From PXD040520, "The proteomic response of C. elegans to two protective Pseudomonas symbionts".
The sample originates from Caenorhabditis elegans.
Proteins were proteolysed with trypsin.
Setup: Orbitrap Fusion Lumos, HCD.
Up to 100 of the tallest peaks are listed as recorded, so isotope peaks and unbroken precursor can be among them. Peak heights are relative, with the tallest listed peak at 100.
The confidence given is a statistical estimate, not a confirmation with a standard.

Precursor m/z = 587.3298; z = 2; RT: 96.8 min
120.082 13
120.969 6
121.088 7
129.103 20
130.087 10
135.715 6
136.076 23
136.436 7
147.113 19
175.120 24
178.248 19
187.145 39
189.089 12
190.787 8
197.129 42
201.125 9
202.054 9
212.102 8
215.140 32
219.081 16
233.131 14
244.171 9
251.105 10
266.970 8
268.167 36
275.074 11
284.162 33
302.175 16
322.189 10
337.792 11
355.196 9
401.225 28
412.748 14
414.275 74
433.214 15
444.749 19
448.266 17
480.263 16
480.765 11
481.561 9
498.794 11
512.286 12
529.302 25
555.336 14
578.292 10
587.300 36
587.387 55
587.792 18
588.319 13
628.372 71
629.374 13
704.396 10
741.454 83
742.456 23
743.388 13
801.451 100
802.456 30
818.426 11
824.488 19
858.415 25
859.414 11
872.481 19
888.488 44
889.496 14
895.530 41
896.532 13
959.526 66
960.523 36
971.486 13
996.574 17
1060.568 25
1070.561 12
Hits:
* LTAM(ox)IVDGPLK, near certain, 99%
Modifications: oxidation on M4 | Chemical formula: C52H92N12O16S | Calculated mass: 1172.6475 Da | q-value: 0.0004 | Protein: AMP deaminase (ampd-1, A0A2C9C377) | Protein's organism: Caenorhabditis elegans | Measured neutral mass: 1172.645 Da
Assigned peaks: 129.103 -> y1-H2O+, 130.087 -> y1-NH3+, 147.113 -> y1+, 187.145 -> a2+, 197.129 -> b2-H2O+, 215.140 -> b2+, 219.081 -> int AM(ox), 268.167 -> b3-H2O+, 412.748 -> y8-CH4SO++, 414.275 -> y4+, 433.214 -> b4+, 444.749 -> y8++, 448.266 -> y9-CH4SO++, 480.263 -> y9++, 480.765 -> y9++ iso1, 529.302 -> y5+, 555.336 -> precursor-CH4SO++, 628.372 -> y6+, 629.374 -> y6+ iso1, 741.454 -> y7+, 742.456 -> y7+ iso1, 824.488 -> y8-CH4SO+, 888.488 -> y8+, 889.496 -> y8+ iso1, 895.530 -> y9-CH4SO+, 896.532 -> y9-CH4SO+ iso1, 959.526 -> y9+, 960.523 -> y9+ iso1, 996.574 -> y10-CH4SO+, 1060.568 -> y10+